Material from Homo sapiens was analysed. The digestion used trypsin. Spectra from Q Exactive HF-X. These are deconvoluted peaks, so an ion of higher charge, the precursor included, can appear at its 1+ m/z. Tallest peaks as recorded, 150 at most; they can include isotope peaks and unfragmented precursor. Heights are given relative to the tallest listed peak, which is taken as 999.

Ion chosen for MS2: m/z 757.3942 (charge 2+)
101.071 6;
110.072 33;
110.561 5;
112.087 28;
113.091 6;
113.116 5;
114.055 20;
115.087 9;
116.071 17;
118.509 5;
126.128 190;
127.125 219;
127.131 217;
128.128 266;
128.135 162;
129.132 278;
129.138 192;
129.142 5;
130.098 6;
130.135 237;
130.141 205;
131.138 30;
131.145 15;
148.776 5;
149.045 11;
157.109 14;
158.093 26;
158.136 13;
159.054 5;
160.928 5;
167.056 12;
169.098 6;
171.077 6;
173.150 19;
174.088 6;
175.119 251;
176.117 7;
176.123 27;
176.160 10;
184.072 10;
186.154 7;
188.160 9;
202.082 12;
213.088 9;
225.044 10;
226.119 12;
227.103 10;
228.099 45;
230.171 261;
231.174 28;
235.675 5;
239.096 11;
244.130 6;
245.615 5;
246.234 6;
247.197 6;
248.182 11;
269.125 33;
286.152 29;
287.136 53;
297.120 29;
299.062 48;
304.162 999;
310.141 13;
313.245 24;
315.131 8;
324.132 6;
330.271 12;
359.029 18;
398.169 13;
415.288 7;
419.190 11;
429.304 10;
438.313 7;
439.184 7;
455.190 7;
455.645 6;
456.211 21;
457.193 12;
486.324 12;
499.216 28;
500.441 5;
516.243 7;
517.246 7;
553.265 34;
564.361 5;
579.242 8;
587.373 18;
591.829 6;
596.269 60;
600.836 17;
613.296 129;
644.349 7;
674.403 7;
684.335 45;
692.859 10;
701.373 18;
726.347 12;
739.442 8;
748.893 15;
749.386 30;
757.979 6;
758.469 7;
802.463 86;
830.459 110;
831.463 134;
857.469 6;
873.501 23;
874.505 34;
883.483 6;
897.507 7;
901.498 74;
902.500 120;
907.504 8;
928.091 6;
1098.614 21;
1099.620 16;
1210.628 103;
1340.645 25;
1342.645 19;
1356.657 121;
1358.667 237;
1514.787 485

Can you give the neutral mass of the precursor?
Result 1512.774 Da; calc: (m/z − 1.00728) × 2.

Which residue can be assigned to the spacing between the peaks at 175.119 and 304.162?
Delta = 129.043; match: glutamate (E) (residue mass 129.043).

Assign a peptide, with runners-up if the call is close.
(+42.01)-ANSTGK(+229.16)APPDER (99%)

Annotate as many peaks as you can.
112.087 [imm. R-NH3]; 113.091 [imm. R-NH3 13C]; 114.055 [b1]; 126.128 [reporter]; 127.125 [reporter]; 127.131 [reporter]; 128.128 [reporter]; 128.135 [reporter]; 129.132 [reporter]; 129.138 [reporter]; 129.142 [reporter]; 130.135 [reporter]; 130.141 [reporter]; 131.138 [reporter]; 131.145 [reporter]; 157.109 [y1-H2O]; 158.093 [y1-NH3]; 169.098 [internal AP]; 174.088 [internal NS-CO]; 175.119 [y1]; 176.123 [y1 13C]; 184.072 [internal NS-H2O]; 202.082 [internal NS]; 213.088 [internal PD]; 228.099 [b2]; 230.171 [intact tag]; 231.174 [intact tag 13C]; 286.152 [y2-H2O]; 287.136 [a3]; 297.120 [b3-H2O]; 304.162 [y2]; 310.141 [internal PPD]; 315.131 [b3]; 398.169 [b4-H2O]; 415.288 [internal GK(+229.16)]; 419.190 [y3]; 429.304 [internal K(+229.16)A]; 439.184 [internal PPDE]; 455.190 [b5-H2O]; 486.324 [internal GK(+229.16)A]; 499.216 [y4-NH3]; 516.243 [y4]; 587.373 [internal TGK(+229.16)A]; 596.269 [y5-NH3]; 613.296 [y5]; 684.335 [y6]; 802.463 [a6]; 830.459 [b6]; 873.501 [a7]; 883.483 [b7-H2O]; 901.498 [b7]; 1098.614 [y8]; 1099.620 [y8 13C]; 1210.628 [b10]